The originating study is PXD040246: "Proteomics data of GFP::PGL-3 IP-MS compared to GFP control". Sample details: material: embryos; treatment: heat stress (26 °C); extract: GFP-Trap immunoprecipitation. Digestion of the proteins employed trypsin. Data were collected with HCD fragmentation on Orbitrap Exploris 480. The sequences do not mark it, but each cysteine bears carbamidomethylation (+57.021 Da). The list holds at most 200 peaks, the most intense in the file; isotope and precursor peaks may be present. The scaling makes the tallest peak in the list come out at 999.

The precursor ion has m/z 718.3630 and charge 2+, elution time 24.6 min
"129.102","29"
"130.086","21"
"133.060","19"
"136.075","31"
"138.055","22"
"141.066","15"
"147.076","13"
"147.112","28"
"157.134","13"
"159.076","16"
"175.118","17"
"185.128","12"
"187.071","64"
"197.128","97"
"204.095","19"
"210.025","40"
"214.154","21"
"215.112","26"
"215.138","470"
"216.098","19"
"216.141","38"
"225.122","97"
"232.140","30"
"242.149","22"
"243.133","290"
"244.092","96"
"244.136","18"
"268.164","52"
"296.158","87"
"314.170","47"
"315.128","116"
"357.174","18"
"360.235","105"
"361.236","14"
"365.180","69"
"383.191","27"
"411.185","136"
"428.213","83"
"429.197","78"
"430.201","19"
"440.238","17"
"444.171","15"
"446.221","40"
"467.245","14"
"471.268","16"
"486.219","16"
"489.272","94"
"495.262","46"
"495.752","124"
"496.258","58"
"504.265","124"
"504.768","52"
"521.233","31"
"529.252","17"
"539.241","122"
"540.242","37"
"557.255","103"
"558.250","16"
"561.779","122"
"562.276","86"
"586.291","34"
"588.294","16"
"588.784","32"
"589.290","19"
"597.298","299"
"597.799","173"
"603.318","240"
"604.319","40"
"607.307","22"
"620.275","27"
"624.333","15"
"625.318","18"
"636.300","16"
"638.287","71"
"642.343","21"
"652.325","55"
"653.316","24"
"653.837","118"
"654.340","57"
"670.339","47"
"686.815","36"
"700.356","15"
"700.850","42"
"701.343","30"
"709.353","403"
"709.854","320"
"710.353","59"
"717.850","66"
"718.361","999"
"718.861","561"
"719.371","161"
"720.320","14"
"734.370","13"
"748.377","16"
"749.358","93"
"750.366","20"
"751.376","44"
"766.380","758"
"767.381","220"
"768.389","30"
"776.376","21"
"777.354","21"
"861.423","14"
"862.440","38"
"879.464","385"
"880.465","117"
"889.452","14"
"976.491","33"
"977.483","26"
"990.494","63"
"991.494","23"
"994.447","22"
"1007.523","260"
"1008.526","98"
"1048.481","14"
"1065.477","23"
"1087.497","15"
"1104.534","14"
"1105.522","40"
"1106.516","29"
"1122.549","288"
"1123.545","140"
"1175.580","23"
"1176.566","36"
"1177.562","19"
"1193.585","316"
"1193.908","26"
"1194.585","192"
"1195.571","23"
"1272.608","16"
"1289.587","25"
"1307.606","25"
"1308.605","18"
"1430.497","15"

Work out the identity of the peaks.
  147.112 y1 +K
  360.235 y3 +GR
  489.272 y4 +E
  603.318 y5 +N
  766.380 y6 +Y
  879.464 y7 +I
  440.238 y7 2+
  1007.523 y8 +Q
  504.265 y8 2+
  1122.549 y9 +D
  561.779 y9 2+
  1193.585 y10 +A
  597.298 y10 2+
  653.837 y11 2+ +L
  243.133 b2 +EL
  314.170 b3 +A
  429.197 b4 +D
  557.255 b5 +Q
  670.339 b6 +I
  129.102 y1-H2O
  130.086 y1-NH3
  471.268 y4-H2O
  586.291 y5-NH3
  748.377 y6-H2O
  749.358 y6-NH3
  862.440 y7-NH3
  990.494 y8-NH3
  495.262 y8-H2O 2+
  495.752 y8-NH3 2+
  1104.534 y9-H2O
  1105.522 y9-NH3
  1175.580 y10-H2O
  1176.566 y10-NH3
  588.294 y10-H2O 2+
  588.784 y10-NH3 2+
  225.122 b2-H2O
  296.158 b3-H2O
  411.185 b4-H2O
  539.241 b5-H2O
  652.325 b6-H2O
  653.316 b6-NH3
  636.300 b11-H2O 2+
  215.138 a2
  642.343 a6
  709.353 parent-H2O 2+
  718.361 parent 2+
  157.134 int LA-CO
  159.076 int AD-CO
  185.128 int LA
  187.071 int AD
  214.154 int QI-CO
  216.098 int DQ-CO
  242.149 int QI
  244.092 int DQ
  315.128 int ADQ
  357.174 int DQI
  428.213 int LADQ
  136.075 Y immonium
  216.141 a2 iso1
  244.136 b2 iso1
  361.236 y3 iso1
  430.201 b4 iso1
  496.258 y8-NH3 2+ iso1
  504.768 y8 2+ iso1
  540.242 b5-H2O iso1
  562.276 y9 2+ iso1
  589.290 y10-NH3 2+ iso1
  597.799 y10 2+ iso1
  604.319 y5 iso1
  654.340 y11 2+ iso1
  709.854 parent-H2O 2+ iso1
  710.353 parent-H2O 2+ iso2
  718.861 parent 2+ iso1
  750.366 y6-NH3 iso1
  767.381 y6 iso1
  768.389 y6 iso2
  880.465 y7 iso1
  991.494 y8-NH3 iso1
  1008.526 y8 iso1
  1106.516 y9-NH3 iso1
  1123.545 y9 iso1
  1177.562 y10-NH3 iso1
  1194.585 y10 iso1

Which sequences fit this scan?
1. ELADQIYNEGRK: 99%